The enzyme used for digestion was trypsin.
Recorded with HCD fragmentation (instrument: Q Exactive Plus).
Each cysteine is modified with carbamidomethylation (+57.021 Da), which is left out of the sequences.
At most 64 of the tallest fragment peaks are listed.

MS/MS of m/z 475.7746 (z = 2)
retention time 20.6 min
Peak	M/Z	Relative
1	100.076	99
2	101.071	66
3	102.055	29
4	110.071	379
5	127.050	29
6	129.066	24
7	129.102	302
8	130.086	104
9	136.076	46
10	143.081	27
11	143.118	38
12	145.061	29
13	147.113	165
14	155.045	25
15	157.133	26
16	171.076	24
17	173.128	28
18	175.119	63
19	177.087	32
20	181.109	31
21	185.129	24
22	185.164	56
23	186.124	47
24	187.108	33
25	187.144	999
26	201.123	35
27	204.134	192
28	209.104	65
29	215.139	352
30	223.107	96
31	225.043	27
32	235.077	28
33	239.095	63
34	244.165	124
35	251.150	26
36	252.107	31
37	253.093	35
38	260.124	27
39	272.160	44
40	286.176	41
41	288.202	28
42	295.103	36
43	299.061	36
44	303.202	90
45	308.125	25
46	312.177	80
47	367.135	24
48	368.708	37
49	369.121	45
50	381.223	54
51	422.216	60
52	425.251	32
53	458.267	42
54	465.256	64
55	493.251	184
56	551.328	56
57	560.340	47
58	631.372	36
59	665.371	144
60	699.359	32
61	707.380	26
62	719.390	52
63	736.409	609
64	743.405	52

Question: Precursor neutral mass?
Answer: Mass (neutral) 949.535 Da, computed as (m/z − 1.00728) × 2.

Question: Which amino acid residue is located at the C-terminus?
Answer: That is lysine (K).

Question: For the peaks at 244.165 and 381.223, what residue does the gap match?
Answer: Delta = 137.058; match: histidine (H) (residue mass 137.059).

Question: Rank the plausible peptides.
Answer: TLANGLHPK
Certainty: 99%

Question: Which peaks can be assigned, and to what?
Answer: imm(H) (110.071), y_1-H2O (129.102), y_1-NH3 (130.086), y_1 (147.113), internal LA-CO (157.133), internal LA (185.129), a_2 (187.144), b_2 (215.139), y_2 (244.165), internal LH (251.150), b_3 (286.176), y_7++ (368.708), y_3 (381.223), internal NGLH (422.216), y_8++ (425.251), y_5 (551.328), y_6 (665.371), b_7 (707.380), y_7 (736.409)

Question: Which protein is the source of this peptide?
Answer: Chalcone-flavonone isomerase family protein (Mp_6g05290, A0AAF6BNR7), residues 38 to 46; number of other genes with the same peptide: 1.

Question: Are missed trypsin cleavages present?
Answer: Zero missed sites.